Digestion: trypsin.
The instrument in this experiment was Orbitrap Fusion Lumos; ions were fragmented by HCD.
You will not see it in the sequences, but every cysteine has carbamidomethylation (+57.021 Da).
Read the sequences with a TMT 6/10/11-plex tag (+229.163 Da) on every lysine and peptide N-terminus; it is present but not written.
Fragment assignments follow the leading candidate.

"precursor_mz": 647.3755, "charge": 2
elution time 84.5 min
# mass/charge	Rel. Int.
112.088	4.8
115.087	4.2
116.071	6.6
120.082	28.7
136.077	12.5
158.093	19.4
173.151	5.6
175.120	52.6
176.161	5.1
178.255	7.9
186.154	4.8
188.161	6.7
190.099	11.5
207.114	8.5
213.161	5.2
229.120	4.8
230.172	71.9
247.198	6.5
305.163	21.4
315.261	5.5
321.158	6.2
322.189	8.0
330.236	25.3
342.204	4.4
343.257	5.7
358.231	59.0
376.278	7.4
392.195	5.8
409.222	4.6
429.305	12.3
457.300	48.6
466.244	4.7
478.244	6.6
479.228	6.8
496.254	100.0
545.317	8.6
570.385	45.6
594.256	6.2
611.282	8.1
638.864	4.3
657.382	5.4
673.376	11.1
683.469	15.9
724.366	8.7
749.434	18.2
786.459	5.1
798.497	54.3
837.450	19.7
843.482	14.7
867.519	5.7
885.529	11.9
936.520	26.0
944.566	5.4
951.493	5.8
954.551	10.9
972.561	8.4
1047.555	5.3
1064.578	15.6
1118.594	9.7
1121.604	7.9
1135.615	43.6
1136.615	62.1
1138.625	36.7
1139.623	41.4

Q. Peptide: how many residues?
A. 10 amino acid residues.

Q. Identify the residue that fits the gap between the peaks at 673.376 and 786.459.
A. Subtraction gives 113.083, which matches the residue mass of leucine or isoleucine (L/I) (113.084).

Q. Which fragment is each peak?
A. y1 +R 175.120, y7 749.434, y9 +SD 951.493, b1 +L 343.257, b3 +SD 545.317, b5 +AG 673.376, b6 +I 786.459, b7 +G 843.482, y1-NH3 158.093, y2-NH3 321.158, a1 315.261, precursor-NH3^2 638.864, immonium R-NH3 112.088, immonium Y 136.077, tag ion 230.172

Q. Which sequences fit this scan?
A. LSDAGIGIYR
How sure: 0.99

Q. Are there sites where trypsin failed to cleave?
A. No site was missed.

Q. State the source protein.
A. Beta-lactamase domain protein (Dhaf_1135, B8FZX1), residues 285 to 294.

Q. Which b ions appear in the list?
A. b1, b3, b5, b6 and b7.

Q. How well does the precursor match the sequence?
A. Since the calculated m/z is 647.3718, the error works out to +5.6 ppm.